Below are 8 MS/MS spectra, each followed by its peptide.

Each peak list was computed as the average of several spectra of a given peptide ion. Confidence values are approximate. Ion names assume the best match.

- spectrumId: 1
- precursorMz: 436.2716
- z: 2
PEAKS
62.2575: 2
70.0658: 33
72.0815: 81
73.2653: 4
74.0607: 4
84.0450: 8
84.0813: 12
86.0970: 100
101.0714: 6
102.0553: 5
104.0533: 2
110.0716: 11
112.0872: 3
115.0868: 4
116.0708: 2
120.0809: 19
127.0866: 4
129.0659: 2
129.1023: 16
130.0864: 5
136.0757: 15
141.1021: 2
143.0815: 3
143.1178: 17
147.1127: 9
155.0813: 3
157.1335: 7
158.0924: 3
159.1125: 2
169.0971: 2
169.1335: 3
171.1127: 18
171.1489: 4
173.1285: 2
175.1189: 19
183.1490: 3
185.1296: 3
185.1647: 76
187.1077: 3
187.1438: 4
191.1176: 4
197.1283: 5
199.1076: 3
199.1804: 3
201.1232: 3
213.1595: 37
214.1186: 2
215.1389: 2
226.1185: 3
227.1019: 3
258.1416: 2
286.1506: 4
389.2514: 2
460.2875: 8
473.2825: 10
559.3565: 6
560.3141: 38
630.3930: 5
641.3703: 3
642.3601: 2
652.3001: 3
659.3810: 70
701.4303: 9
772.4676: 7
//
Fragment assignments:
175.1189 y1
389.2514 y3
460.2875 y4
559.3565 y5
630.3930 y6
701.4303 y7
772.4676 y8
171.1127 b2
158.0924 y1-NH3
143.1178 a2
214.1186 int(AAA)
72.0815 immonium V
74.0607 immonium T
86.0970 immonium L/I
112.0872 immonium R-NH3
Rank 1: VAAAVALTR
Est. probability: 0.98

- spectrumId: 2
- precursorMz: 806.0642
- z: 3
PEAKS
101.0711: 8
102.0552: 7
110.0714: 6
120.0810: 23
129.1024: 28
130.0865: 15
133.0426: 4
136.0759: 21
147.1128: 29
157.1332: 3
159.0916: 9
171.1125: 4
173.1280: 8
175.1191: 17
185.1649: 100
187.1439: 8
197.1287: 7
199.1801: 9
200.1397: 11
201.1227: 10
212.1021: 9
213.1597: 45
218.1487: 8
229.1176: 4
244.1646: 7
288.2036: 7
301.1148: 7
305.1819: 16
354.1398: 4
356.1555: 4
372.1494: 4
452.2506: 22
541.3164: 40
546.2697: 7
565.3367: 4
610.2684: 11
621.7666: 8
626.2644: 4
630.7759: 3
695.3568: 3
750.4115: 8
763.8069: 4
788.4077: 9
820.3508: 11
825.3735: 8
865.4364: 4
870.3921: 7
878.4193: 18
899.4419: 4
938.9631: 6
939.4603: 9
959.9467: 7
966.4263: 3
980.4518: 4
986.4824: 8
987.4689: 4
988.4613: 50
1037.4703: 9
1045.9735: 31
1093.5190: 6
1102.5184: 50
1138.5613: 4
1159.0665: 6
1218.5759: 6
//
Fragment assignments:
147.1128 y1
218.1487 y2
305.1819 y3
452.2506 y4
565.3367 y5
750.4115 y7
865.4364 y8
878.4193 y15 2+
959.9467 y16 2+
988.4613 y17 2+
1045.9735 y18 2+
1102.5184 y19 2+
1159.0665 y20 2+
213.1597 b2
129.1024 y1-H2O
130.0865 y1-NH3
200.1397 y2-H2O
201.1227 y2-NH3
1037.4703 y18-NH3 2+
1093.5190 y19-H2O 2+
825.3735 b14-NH3 2+
185.1649 a2
229.1176 int(LD)
301.1148 int(DNA)
372.1494 int(QQD)
101.0711 immonium Q
102.0552 immonium E
120.0810 immonium F
136.0759 immonium Y
Rank 1: VILDGYGYREEQQDNAIFSAK
Est. probability: 0.99

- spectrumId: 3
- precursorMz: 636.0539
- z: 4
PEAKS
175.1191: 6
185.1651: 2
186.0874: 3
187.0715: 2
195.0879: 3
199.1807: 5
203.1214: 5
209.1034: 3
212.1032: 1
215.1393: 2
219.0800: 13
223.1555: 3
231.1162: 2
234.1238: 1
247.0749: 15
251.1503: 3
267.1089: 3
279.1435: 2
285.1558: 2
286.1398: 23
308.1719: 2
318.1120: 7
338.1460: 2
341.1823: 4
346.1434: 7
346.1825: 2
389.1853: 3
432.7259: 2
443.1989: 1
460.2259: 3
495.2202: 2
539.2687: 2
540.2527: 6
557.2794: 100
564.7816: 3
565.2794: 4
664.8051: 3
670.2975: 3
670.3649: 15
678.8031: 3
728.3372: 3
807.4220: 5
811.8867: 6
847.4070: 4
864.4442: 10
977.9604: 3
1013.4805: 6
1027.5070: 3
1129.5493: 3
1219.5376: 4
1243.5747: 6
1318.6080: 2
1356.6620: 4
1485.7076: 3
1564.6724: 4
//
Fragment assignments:
175.1191 y1
346.1825 y3
460.2259 y4
557.2794 y5
279.1435 y5 2+
670.3649 y6
807.4220 y7
864.4442 y8
432.7259 y8 2+
1027.5070 y9
564.7816 y10 2+
1243.5747 y11
1356.6620 y12
1485.7076 y13
811.8867 y14 2+
847.4070 y15 2+
977.9604 y17 2+
1013.4805 y18 2+
286.1398 b3
443.1989 y4-NH3
540.2527 y5-NH3
186.0874 int(AN)
187.0715 int(AD)
195.0879 int(GH)
203.1214 int(MV-CO)
209.1034 int(AH)
212.1032 int(PN)
219.0800 int(DM-CO)
223.1555 int(HI-CO)
231.1162 int(MV)
247.0749 int(DM)
251.1503 int(HI)
267.1089 int(HE)
285.1558 int(VAN)
308.1719 int(GHI)
318.1120 int(ADM)
338.1460 int(AHE)
346.1434 int(DMV)
495.2202 int(HEID)
Rank 1: VADMVANFAHEIDTYGHIPNGNR
Est. probability: 0.99

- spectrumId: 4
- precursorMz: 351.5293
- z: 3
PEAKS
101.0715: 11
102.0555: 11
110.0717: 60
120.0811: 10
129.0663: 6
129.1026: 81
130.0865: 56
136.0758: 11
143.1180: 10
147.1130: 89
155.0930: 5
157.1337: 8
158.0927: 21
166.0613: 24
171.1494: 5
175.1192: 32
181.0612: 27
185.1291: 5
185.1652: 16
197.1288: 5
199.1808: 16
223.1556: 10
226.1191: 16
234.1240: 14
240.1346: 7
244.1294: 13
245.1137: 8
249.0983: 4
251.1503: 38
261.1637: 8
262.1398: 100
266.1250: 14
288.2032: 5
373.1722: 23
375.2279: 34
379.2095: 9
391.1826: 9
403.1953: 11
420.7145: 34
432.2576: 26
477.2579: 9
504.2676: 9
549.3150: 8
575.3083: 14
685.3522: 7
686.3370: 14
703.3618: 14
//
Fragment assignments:
147.1130 y1
262.1398 y2
391.1826 y3
504.2676 y4
575.3083 y5
703.3618 y6
420.7145 y7 2+
477.2579 y8 2+
549.3150 b5
129.1026 y1-H2O
130.0865 y1-NH3
244.1294 y2-H2O
245.1137 y2-NH3
373.1722 y3-H2O
685.3522 y6-H2O
686.3370 y6-NH3
185.1652 a2
157.1337 int(AL-CO)
185.1291 int(AL)
223.1556 int(IH-CO)
251.1503 int(IH)
266.1250 int(HQ)
379.2095 int(IHQ)
101.0715 immonium Q
102.0555 immonium E
110.0717 immonium H
Rank 1: VIHQALEDK
Est. probability: 0.99

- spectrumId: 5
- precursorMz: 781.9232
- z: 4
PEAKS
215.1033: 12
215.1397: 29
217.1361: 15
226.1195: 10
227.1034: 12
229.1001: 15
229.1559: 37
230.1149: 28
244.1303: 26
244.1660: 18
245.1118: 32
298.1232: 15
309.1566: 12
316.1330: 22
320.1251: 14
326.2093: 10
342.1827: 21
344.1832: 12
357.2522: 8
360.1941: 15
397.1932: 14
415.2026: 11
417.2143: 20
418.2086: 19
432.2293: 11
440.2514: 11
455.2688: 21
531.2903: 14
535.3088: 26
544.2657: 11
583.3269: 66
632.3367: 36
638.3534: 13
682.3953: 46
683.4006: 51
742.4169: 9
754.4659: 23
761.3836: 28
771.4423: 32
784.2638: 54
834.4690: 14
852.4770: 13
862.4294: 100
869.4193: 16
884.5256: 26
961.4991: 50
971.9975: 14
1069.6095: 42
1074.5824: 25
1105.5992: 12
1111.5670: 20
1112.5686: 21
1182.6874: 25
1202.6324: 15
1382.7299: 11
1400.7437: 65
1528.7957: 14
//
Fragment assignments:
418.2086 y3
531.2903 y4
632.3367 y5
761.3836 y6
862.4294 y7
961.4991 y8
1074.5824 y9
1202.6324 y10
1400.7437 y12
1528.7957 y13
971.9975 y17 2+
215.1033 b2
771.4423 b7
884.5256 b8
1069.6095 b10
535.3088 b10 2+
1182.6874 b11
1382.7299 y12-H2O
1112.5686 y20-NH3 2+
682.3953 b6-H2O
215.1397 int(TL)
226.1195 int(QP)
229.1001 int(PM)
230.1149 int(TQ)
298.1232 int(PMS-H2O)
316.1330 int(PMS)
342.1827 int(LPM)
344.1832 int(ETL)
415.2026 int(PMSV)
440.2514 int(PTQL)
Rank 1: VDIKPFAIQGLPMSVQPTQLVTETLNER
Est. probability: 0.99

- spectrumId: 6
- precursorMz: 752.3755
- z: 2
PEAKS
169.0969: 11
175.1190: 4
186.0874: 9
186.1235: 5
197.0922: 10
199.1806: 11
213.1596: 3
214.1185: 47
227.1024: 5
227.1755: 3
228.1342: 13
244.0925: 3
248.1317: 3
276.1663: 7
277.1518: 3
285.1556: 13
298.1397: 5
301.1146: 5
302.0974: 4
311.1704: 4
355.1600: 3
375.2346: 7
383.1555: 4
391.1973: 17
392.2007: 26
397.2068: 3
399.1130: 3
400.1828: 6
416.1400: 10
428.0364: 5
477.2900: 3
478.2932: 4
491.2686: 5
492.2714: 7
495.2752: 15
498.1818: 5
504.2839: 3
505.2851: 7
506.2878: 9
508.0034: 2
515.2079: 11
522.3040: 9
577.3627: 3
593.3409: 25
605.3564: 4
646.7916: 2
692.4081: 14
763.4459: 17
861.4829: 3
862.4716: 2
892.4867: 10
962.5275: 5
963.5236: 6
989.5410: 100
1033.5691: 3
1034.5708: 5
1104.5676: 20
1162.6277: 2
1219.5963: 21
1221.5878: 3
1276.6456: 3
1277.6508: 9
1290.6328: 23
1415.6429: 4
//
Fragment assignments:
175.1190 y1
276.1663 y2
375.2346 y3
522.3040 y4
593.3409 y5
692.4081 y6
763.4459 y7
892.4867 y8
989.5410 y9
495.2752 y9 2+
1104.5676 y10
1219.5963 y11
1290.6328 y12
214.1185 b2
285.1556 b3
400.1828 b4
515.2079 b5
197.0922 b2-NH3
383.1555 b4-NH3
498.1818 b5-NH3
186.1235 a2
186.0874 int(NA)
227.1024 int(PE)
298.1397 int(PEA)
301.1146 int(NAD)
302.0974 int(ADD)
397.2068 int(PEAV)
416.1400 int(NADD)
Rank 1: VNADDPEAVAFVTR
Est. probability: 0.99

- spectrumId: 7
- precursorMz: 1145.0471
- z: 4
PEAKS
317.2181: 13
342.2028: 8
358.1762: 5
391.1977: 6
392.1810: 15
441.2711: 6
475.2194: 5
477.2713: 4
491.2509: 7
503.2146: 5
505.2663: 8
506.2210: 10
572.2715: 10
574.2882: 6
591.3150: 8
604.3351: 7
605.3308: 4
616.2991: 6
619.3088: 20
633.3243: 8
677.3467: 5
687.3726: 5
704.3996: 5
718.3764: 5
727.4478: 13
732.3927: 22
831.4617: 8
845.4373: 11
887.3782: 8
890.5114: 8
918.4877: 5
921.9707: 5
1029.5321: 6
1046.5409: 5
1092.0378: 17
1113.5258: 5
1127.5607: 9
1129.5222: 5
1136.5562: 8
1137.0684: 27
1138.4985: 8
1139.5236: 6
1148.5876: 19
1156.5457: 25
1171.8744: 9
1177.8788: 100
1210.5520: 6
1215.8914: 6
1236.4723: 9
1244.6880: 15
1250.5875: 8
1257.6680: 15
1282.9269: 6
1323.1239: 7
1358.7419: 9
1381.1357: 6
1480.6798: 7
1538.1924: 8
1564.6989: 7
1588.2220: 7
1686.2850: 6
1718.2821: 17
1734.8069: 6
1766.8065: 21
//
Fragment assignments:
317.2181 y3
677.3467 y7
918.4877 y10
1257.6680 y13
921.9707 y17 2+
1092.0378 y20 2+
1148.5876 y21 2+
1323.1239 y24 2+
1480.6798 y27 2+
1538.1924 y28 2+
1177.8788 y32 3+
1215.8914 y33 3+
391.1977 b3
506.2210 b4
619.3088 b5
732.3927 b6
831.4617 b7
1029.5321 b9-NH3
591.3150 a5
704.3996 a6
342.2028 int(DLI)
358.1762 int(PPY)
392.1810 int(YDL)
441.2711 int(DLIV)
475.2194 int(PYVD)
505.2663 int(YDLI)
572.2715 int(PPYVD)
Rank 1: VQYDLIVTNPPYVDAEDM[+15.9949]SDLPNEYRHEPELGLASGTDGLK
Est. probability: 0.90

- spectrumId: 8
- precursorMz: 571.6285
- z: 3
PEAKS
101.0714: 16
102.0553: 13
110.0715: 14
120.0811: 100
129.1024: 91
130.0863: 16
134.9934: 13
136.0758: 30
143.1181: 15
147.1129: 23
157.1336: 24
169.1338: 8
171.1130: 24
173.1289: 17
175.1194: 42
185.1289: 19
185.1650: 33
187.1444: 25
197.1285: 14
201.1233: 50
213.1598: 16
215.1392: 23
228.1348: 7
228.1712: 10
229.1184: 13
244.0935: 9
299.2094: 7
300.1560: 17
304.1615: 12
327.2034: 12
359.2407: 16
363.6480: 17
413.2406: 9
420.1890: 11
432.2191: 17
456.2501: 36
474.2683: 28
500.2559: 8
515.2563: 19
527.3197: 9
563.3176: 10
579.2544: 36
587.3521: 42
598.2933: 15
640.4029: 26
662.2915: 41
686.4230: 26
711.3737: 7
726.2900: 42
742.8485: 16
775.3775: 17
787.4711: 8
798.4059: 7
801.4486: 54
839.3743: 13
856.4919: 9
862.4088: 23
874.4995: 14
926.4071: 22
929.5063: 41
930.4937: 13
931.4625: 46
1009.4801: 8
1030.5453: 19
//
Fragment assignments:
175.1194 y1
304.1615 y2
432.2191 y3
579.2544 y4
726.2900 y5
363.6480 y5 2+
839.3743 y6
420.1890 y6 2+
926.4071 y7
228.1712 b2
299.2094 b3
527.3197 b5
640.4029 b6
787.4711 b7
874.4995 b8
515.2563 y4-CH4SO
662.2915 y5-CH4SO
775.3775 y6-CH4SO
862.4088 y7-CH4SO
1009.4801 y8-CH4SO
798.4059 y13-H2O 2+
856.4919 b8-H2O
300.1560 int(AVE)
413.2406 int(AVEL)
101.0714 immonium Q
102.0553 immonium E
120.0811 immonium F
Rank 1: VKAVELFSLM[+15.9949]M[+15.9949]QER
Est. probability: 0.99

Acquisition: organism=Escherichia coli. Peptide fragmentation: HCD.